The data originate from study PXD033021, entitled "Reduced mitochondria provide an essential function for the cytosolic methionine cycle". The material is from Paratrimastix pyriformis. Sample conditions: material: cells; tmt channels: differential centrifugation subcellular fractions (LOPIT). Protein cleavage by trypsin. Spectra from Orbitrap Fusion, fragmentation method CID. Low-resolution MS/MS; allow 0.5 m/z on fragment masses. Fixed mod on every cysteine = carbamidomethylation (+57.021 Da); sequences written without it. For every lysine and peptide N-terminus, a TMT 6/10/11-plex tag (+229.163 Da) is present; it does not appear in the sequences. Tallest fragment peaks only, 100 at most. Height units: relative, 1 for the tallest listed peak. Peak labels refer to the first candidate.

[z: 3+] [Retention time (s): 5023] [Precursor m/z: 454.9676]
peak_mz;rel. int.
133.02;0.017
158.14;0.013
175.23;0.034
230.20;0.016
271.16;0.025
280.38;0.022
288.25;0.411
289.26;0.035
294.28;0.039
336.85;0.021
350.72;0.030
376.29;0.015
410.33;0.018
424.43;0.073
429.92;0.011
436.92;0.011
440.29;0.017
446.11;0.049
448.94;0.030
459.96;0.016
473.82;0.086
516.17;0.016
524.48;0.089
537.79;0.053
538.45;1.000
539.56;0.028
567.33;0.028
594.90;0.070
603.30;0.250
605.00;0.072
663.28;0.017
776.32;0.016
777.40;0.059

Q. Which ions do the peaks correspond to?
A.
  175.23 y1
  271.16 y2-NH3
  288.25 y2
  294.28 b1 2+
  350.72 b2 2+
  424.43 b3 2+
  473.82 b4 2+
  538.45 b5 2+
  594.90 b6 2+

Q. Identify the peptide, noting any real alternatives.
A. KIFVELR
Match probability: 99%

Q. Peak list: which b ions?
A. b1, b2, b3, b4, b5 and b6.

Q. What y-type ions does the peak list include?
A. y1 and y2.

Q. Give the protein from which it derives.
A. Uncharacterized protein (PAPYR_2286, A0ABQ8UV54), residues 98 to 104.

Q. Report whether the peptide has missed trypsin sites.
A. 1, namely after K1.